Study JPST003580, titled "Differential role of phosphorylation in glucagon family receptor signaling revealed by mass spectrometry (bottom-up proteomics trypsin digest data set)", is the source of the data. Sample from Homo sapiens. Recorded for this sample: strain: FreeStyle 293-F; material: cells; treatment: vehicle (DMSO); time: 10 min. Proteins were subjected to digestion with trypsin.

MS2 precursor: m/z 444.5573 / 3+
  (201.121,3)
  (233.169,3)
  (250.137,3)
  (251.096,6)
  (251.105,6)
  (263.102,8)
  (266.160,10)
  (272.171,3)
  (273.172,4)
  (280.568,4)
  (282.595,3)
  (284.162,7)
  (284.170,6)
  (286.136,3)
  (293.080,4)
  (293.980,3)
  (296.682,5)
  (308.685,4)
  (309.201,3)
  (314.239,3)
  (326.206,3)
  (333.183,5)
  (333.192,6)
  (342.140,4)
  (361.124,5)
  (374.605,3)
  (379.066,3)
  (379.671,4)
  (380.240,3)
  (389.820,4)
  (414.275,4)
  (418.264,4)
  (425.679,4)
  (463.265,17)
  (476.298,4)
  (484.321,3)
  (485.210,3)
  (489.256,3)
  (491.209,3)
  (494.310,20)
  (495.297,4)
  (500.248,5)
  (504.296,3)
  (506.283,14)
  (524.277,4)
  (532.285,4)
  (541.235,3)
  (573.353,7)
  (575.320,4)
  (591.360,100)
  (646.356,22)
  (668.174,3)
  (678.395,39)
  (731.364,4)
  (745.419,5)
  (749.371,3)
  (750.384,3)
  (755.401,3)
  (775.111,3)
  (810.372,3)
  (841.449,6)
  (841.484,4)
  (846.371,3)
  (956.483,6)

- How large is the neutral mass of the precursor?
  1330.650 Da [(m/z − 1.00728) × 3].

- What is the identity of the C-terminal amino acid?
  K, that is, lysine.

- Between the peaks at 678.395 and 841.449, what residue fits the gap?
  The residue mass of tyrosine (Y) is 163.063, which matches the gap of 163.054.

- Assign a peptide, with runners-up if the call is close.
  {"DLFDYSPPLHK": "almost certain, 99%"}

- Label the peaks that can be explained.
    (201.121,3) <a2+>
  (233.169,3) <?>
  (250.137,3) <?>
  (251.096,6) <?>
  (251.105,6) <?>
  (263.102,8) <int FD>
  (266.160,10) <y2-H2O+>
  (272.171,3) <?>
  (273.172,4) <?>
  (280.568,4) <?>
  (282.595,3) <?>
  (284.162,7) <?>
  (284.170,6) <y2+>
  (286.136,3) <?>
  (293.080,4) <?>
  (293.980,3) <?>
  (296.682,5) <?>
  (308.685,4) <?>
  (309.201,3) <?>
  (314.239,3) <?>
  (326.206,3) <?>
  (333.183,5) <?>
  (333.192,6) <?>
  (342.140,4) <?>
  (361.124,5) <?>
  (374.605,3) <?>
  (379.066,3) <?>
  (379.671,4) <?>
  (380.240,3) <?>
  (389.820,4) <?>
  (414.275,4) <?>
  (418.264,4) <?>
  (425.679,4) <?>
  (463.265,17) <?>
  (476.298,4) <y4-H2O+>
  (484.321,3) <?>
  (485.210,3) <?>
  (489.256,3) <?>
  (491.209,3) <b4+>
  (494.310,20) <y4+>
  (495.297,4) <?>
  (500.248,5) <?>
  (504.296,3) <?>
  (506.283,14) <?>
  (524.277,4) <?>
  (532.285,4) <?>
  (541.235,3) <?>
  (573.353,7) <?>
  (575.320,4) <?>
  (591.360,100) <y5+>
  (646.356,22) <?>
  (668.174,3) <?>
  (678.395,39) <y6+>
  (731.364,4) <?>
  (745.419,5) <?>
  (749.371,3) <?>
  (750.384,3) <?>
  (755.401,3) <?>
  (775.111,3) <?>
  (810.372,3) <?>
  (841.449,6) <y7+>
  (841.484,4) <?>
  (846.371,3) <?>
  (956.483,6) <y8+>

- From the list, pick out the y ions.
  y2, y4, y5, y6, y7 and y8.

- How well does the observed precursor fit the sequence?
  Calculated m/z: 444.5592; error: -4.3 ppm.

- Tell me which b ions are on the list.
  b4.

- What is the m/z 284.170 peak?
  That's y2+ at m/z 284.170, in other words the last 2 residues (HK), charge 1+.